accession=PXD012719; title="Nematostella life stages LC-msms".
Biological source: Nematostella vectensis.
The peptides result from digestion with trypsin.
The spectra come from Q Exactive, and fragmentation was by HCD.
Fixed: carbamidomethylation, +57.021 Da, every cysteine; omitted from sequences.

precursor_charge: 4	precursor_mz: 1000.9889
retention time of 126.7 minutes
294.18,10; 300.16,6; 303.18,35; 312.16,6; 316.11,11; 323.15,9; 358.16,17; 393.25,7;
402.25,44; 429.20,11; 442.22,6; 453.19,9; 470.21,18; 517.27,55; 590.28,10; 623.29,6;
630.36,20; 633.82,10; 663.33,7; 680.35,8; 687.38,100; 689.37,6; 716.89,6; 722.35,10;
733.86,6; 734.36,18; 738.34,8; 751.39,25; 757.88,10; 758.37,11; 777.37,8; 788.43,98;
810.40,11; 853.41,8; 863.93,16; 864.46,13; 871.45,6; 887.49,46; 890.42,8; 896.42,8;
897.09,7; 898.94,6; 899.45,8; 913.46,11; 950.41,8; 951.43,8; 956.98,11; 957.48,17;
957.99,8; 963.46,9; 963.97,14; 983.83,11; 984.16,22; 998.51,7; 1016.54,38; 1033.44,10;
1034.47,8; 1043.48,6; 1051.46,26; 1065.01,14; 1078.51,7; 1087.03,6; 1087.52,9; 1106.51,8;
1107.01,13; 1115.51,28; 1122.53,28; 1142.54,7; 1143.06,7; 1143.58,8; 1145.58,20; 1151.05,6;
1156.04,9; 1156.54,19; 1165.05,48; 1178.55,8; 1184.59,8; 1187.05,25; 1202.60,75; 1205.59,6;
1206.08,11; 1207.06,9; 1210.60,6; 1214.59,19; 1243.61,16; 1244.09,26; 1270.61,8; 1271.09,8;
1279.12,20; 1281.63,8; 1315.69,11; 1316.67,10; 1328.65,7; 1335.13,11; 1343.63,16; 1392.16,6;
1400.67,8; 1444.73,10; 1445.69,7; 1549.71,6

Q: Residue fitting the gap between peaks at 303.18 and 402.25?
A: Delta = 99.07; match: valine (V) (residue mass 99.07).

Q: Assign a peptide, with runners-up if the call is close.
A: QGHFPLAPKPPYVCGFECSGVVEELGEEVTGIDVGAR [confident]

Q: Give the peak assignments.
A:
300.16: ELG internal
303.18: y3
316.11: GEE internal
323.15: b3
358.16: VEE internal
402.25: y4
429.20: EELG internal
442.22: a4
453.19: b4-NH3
470.21: b4
517.27: y5
630.36: y6
663.33: b6-NH3
680.35: b6
687.38: y7
716.89: b13++
734.36: b7-NH3
751.39: b7
788.43: y8
887.49: y9
898.94: b16++
899.45: b16++ 13C
1016.54: y10
1043.48: b18++
1106.51: b20-H2O++
1107.01: b20-H2O++ 13C
1115.51: b20++
1145.58: y11
1156.04: b21-H2O++
1156.54: b21-NH3++
1165.05: b21++
1184.59: y12-H2O
1202.60: y12
1206.08: b22-NH3++
1214.59: b22++
1279.12: b23++
1315.69: y13
1316.67: b12-NH3
1343.63: b24++
1444.73: y14

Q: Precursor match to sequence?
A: From the calculated m/z, 1000.9857, an error of +3.2 ppm follows.

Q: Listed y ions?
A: y3, y4, y5, y6, y7, y8, y9, y10, y11, y12, y13 and y14.

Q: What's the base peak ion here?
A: For m/z 687.38, the assignment is y7: the last 7 residues (GIDVGAR), charge 1+.